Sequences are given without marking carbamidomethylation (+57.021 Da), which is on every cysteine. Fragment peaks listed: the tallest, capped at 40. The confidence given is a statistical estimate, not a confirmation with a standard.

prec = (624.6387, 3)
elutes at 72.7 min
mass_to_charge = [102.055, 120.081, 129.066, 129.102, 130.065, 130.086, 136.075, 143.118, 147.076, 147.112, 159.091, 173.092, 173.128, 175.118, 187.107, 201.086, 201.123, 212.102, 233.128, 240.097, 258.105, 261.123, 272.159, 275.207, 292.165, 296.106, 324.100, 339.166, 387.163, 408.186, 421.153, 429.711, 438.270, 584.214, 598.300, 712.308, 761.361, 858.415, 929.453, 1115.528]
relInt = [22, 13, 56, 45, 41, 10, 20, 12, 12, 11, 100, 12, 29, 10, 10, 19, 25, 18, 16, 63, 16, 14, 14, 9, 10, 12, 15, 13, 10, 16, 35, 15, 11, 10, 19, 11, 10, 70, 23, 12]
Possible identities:
- EQVSLAEWAPYCYKK (0.99)
Modified residues: only the fixed ones
Formula: C86H126N20O25S
Theoretical neutral mass: 1870.8924 Da
Explained intensity: 80%
Order not fixed by the main ion series: E1-Q2, V3-E7
What each peak is:
- a1, 102.055
- y1-H2O, 129.102
- y1-NH3, 130.086
- immonium Y, 136.075
- y1, 147.112
- immonium W, 159.091
- internal AE-CO, 173.092
- internal SL-CO, 173.128
- internal VS, 187.107
- internal AE, 201.086
- internal SL, 201.123
- internal PY-CO, 233.128
- b2-H2O, 240.097
- b2, 258.105
- internal PY, 261.123
- internal SLA, 272.159
- y2, 275.207
- internal YK, 292.165
- internal YC-CO, 296.106
- internal YC, 324.100
- b3-H2O, 339.166
- internal AEW, 387.163
- internal PYC, 421.153
- y6(2+), 429.711
- y3, 438.270
- internal PYCY, 584.214
- y4, 598.300
- internal PYCYK, 712.308
- y5, 761.361
- y6, 858.415
- y7, 929.453
- y8, 1115.528

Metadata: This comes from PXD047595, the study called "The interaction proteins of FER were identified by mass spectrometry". The sample material stems from Arabidopsis thaliana. Sample conditions: genotype: FER-GFP transgenic; treatment: FER-GFP pull-down. Proteolytic enzyme: trypsin. Recorded with HCD fragmentation (instrument: Q Exactive Plus).